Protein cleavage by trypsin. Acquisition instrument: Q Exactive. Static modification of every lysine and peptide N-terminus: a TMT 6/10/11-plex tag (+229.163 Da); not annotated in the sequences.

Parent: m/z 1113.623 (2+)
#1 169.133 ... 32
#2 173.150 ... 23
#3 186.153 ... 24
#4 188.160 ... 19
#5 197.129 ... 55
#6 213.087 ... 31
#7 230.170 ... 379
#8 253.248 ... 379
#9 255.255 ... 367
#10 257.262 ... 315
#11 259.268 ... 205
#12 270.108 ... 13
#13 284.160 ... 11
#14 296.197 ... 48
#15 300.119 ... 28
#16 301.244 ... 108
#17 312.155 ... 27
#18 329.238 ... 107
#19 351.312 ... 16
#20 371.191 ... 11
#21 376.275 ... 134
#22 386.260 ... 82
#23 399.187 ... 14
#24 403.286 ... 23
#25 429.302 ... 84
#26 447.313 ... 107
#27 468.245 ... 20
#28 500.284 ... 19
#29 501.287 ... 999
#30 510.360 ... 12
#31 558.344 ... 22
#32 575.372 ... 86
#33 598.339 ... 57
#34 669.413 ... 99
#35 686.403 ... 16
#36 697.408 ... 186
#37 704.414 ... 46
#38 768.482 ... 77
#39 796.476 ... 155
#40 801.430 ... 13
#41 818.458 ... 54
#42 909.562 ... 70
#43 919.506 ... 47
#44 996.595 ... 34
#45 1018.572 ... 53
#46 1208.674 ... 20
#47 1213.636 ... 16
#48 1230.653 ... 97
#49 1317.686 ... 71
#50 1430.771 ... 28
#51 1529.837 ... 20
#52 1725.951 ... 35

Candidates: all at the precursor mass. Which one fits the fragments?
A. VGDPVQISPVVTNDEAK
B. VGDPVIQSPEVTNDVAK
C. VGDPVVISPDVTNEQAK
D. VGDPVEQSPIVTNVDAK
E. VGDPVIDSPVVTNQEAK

Candidate C, VGDPVVISPDVTNEQAK. b and y ions matched in the spectrum: 9 for A, 9 for B, 21 for C, 9 for D and 14 for E.

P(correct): 0.99
Fragment assignments: int(PV-CO) 169.133; int(PV) 197.129; int(DP) 213.087; whole tag 230.170; int(GDP) 270.108; int(PVV) 296.197; int(SPD) 300.119; a1 301.244; int(DPV) 312.155; b1 329.238; y1 376.275; b2 386.260; int(SPDV) 399.187; y2-H2O 429.302; y2 447.313; b3 501.287; y3-NH3 558.344; y3 575.372; b4 598.339; a5 669.413; y4-H2O 686.403; b5 697.408; y4 704.414; a6 768.482; b6 796.476; y5-NH3 801.430; y5 818.458; b7 909.562; y6 919.506; b8 996.595; y7 1018.572; b10 1208.674; y9-NH3 1213.636; y9 1230.653; y10 1317.686; y11 1430.771; y12 1529.837; y14 1725.951